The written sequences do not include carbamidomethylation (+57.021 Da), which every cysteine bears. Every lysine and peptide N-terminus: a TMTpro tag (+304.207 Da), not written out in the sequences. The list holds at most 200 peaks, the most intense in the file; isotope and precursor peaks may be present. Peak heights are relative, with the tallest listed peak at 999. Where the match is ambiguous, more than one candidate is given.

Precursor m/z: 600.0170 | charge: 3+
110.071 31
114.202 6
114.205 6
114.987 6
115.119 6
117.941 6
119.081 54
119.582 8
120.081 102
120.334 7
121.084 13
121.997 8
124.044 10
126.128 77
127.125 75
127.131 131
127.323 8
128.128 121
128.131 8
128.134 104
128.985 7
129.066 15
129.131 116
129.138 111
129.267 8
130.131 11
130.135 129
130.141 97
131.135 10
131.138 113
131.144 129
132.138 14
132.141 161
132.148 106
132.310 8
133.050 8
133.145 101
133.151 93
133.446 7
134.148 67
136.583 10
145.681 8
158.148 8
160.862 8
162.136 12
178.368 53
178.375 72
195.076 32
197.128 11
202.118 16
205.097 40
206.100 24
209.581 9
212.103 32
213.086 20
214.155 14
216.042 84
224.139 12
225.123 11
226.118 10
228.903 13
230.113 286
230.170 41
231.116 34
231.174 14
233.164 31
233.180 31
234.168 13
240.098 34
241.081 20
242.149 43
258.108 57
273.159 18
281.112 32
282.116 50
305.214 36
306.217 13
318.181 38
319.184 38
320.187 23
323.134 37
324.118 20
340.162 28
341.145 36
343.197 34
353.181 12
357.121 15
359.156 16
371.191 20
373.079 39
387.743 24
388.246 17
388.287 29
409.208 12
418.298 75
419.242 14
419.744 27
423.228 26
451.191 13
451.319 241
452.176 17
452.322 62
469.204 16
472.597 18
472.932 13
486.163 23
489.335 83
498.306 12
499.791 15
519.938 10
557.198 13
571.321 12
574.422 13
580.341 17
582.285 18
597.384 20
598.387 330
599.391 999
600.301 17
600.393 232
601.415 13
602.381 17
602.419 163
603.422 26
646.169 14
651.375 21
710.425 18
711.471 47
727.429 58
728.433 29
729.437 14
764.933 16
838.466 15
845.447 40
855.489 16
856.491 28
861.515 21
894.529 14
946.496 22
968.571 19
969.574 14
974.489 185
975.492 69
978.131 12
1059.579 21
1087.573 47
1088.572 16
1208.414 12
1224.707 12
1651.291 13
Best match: IAIY(+79.97)ELLFK (prob. 99%)
Modifications: phosphorylation on Y4 | Monoisotopic mass: 1797.0339 Da | Explained intensity: 49% | Bonds covered: 8 of 8 | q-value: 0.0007 | Precursor neutral mass: 1797.029 Da | Stretches of unproven order: none
Fragment ions:
120.081 Imm-F
121.084 Imm-F iso1
126.128 reporter ion
127.125 reporter ion
127.131 reporter ion
128.128 reporter ion
128.131 reporter ion
128.134 reporter ion
129.131 reporter ion
129.138 reporter ion
130.131 reporter ion
130.135 reporter ion
130.141 reporter ion
131.135 reporter ion
131.138 reporter ion
131.144 reporter ion
132.138 reporter ion
132.141 reporter ion
132.148 reporter ion
133.145 reporter ion
133.151 reporter ion
134.148 reporter ion
216.042 Imm-Y(ph)
305.214 intact tag
306.217 intact tag iso1
418.298 b1
451.319 y1
452.322 y1 iso1
486.163 int. IY(+79.97)E
489.335 b2
557.198 int. AIY(+79.97)E
574.422 a3
598.387 y2
602.419 b3
603.422 b3 iso1
711.471 y3
845.447 b4
946.496 a5
974.489 b5
975.492 b5 iso1
1059.579 a6
1087.573 b6
1088.572 b6 iso1

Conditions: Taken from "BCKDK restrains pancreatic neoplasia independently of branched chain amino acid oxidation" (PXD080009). The sample material stems from Mus musculus. Protein digestion was performed with trypsin. The instrument was Orbitrap Fusion Lumos, and the fragmentation method was HCD.